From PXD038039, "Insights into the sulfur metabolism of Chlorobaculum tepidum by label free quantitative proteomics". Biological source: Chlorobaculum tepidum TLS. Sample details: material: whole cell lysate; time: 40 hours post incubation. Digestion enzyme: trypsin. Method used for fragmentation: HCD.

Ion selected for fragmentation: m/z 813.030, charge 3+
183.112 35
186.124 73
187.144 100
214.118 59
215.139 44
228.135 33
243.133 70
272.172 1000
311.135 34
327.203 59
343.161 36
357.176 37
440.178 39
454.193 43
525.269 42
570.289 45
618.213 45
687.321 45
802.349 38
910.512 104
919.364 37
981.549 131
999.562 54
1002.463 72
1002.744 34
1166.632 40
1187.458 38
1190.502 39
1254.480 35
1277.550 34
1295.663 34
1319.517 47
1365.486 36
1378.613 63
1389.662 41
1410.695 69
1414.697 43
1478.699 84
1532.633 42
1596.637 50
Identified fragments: y2 +PR (272.172), y5 +HYD (687.321), y6 +D (802.349), y8 +LS (1002.463), y11 +SGM (1277.550), y12 +T (1378.613), b3 +GGL (228.135), b4 +E (357.176), b6 +NV (570.289), b5-17 (454.193), internal NV-28 (186.124), internal NV (214.118), internal LE-28 (215.139), internal LE (243.133), internal ENV (343.161)
Proposed sequence: GGLENVNVEM(ox)TSGMLSDHYDPR
Posterior probability: 0.85
Lower-ranked matches: something else (prob. 0.15)
Modified residues: oxidation on M10
Molecular formula: C100H157N29O38S2
Explained intensity: 56%
Bonds covered: 9 of 21
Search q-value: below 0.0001
Protein: Zinc metallopeptidase (CT0786, Q8KEA3)
Neutral mass: 2436.068 Da
Residues whose order the peaks leave open: G1-L3, N5-V6, N7-M10, S12-M14, L15-S16, H18-D20, P21-R22